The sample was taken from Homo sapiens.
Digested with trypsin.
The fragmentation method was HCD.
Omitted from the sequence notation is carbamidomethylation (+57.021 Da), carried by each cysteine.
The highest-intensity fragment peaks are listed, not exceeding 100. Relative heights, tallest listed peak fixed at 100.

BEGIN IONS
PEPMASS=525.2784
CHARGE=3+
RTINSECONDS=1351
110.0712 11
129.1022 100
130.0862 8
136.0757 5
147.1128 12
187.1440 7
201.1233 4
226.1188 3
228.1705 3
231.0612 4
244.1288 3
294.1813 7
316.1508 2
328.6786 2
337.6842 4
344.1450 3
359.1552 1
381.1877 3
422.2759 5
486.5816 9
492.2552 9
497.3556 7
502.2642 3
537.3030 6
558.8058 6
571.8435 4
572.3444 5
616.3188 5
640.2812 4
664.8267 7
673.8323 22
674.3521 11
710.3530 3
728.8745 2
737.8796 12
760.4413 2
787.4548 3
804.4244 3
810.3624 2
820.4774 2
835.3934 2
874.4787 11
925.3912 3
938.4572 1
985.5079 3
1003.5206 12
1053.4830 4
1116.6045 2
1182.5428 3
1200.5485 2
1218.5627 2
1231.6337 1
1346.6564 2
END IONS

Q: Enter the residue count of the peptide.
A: The peptide is 13 residues long.

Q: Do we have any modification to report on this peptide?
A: No.

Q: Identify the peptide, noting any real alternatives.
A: VKDDIESLHDKFK
Confidence in the match: 99%
Could also be: nothing close

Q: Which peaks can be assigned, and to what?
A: 129.1022 (y1-H2O); 673.8323 (y11^2); 737.8796 (y12^2); 147.1128 (y1); 1003.5206 (y8); 874.4787 (y7); 110.0712 (imm H); 492.2552 (y12^3); 130.0862 (y1-NH3); 294.1813 (y2); 664.8267 (y11-H2O^2); 537.3030 (y4); 558.8058 (y9^2); 422.2759 (y3); 616.3188 (y10^2); 231.0612 (int(DD)); 201.1233 (int(SL)); 337.6842 (y5^2); 244.1288 (int(KD)); 381.1877 (int(HDK)); 985.5079 (y8-H2O); 344.1450 (int(DDI)); 502.2642 (y8^2); 228.1705 (b2); 728.8745 (y12-H2O^2); 328.6786 (y5-H2O^2); 1116.6045 (y9); 1346.6564 (y11); 1231.6337 (y10); 359.1552 (int(KDD))